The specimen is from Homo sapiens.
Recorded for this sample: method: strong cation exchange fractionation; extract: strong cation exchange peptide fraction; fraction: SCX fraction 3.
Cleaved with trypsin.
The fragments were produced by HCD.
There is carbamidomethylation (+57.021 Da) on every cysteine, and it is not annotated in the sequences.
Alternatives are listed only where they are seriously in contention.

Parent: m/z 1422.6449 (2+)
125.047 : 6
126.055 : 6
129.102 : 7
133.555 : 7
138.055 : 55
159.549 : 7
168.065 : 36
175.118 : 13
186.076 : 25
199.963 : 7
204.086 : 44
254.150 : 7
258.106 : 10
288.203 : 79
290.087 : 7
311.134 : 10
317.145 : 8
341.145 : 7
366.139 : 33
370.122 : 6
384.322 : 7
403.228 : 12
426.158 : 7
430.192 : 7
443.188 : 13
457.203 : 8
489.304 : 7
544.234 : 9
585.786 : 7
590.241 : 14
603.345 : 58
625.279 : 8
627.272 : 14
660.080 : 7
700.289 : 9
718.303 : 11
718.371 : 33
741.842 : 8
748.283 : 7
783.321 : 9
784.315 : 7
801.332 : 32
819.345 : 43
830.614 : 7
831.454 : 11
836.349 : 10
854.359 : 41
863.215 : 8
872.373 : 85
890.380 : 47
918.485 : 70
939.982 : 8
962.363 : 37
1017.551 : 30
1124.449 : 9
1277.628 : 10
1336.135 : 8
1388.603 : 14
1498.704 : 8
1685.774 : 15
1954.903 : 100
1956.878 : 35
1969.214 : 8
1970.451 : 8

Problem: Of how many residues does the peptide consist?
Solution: It has 28 residues.

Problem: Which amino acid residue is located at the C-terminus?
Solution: Residue: arginine (R).

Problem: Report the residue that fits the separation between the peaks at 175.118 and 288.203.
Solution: The separation is 113.085, consistent with leucine or isoleucine (L/I) at residue mass 113.084.

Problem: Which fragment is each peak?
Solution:
y1: 175.118
EQ internal: 258.106
y2: 288.203
APGD internal: 341.145
y3: 403.228
AEQT internal: 430.192
b6-H2O: 443.188
b7: 590.241
y5: 603.345
b8-H2O: 700.289
b8: 718.303
y6: 718.371
b9-H2O: 801.332
b9: 819.345
y7: 831.454
b10-H2O: 872.373
b10: 890.380
y8: 918.485
y9: 1017.551
y11: 1277.628
y18: 1954.903

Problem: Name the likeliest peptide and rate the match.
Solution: SSAGSAEQTAPGDSTGYMEVSLDSLDLR
Posterior probability: 0.99
Close rivals: -